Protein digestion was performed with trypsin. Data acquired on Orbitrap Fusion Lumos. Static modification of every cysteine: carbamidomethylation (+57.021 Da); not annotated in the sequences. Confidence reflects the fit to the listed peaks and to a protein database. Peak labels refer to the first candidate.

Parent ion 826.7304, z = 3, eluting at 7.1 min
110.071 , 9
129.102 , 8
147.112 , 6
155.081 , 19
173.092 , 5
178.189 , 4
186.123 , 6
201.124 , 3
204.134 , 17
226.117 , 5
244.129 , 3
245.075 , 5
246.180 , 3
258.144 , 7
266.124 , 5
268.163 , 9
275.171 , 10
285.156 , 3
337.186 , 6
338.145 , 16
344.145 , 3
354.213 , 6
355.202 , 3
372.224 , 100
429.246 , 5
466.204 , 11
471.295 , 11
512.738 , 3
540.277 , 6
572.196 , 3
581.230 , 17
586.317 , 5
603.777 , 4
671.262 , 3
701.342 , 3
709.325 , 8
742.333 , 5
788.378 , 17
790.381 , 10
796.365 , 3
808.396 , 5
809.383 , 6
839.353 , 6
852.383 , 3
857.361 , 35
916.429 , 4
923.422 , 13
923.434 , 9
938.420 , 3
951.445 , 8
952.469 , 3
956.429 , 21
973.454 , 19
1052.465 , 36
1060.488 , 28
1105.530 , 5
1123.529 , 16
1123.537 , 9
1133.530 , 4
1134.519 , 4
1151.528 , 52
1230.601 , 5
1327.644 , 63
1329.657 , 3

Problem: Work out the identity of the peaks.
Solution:
  110.07 imm(H)
  129.10 y1-H2O+
  147.11 y1+
  155.08 PG internal
  173.09 a2+
  186.12 y2-H2O+
  201.12 LS internal
  204.13 y2+
  226.12 PAG internal
  244.13 DK internal
  245.08 DE internal
  258.14 y3-NH3+
  266.12 HQ internal
  268.16 PGL internal
  275.17 y3+
  338.15 b3+
  344.15 VDE internal
  354.21 y4-H2O+
  355.20 y4-NH3+
  372.22 y4+
  466.20 b4+
  471.30 y5+
  540.28 PGLSGQ internal
  581.23 b5+
  586.32 y6+
  701.34 y7+
  709.33 b6+
  788.38 y8+
  790.38 b7-H2O+
  808.40 b7+
  916.43 y9+
  923.42 b8+
  938.42 b18-NH3++
  956.43 y10-NH3+
  973.45 y10+
  1052.47 b9+
  1060.49 y11+
  1123.54 a10+
  1133.53 b10-H2O+
  1134.52 b10-NH3+
  1151.53 b10+
  1230.60 y13+
  1327.64 y14+

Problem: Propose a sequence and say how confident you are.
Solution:
  AEHQDKVDEVPGLSGQSDDVPAGK [confident]

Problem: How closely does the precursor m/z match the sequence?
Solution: m/z calculated: 826.7296. Resulting error: +0.9 ppm.

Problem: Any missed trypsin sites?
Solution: Number missed: 1, directly after K6.

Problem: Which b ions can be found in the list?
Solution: b3, b4, b5, b6, b7, b8, b9 and b10.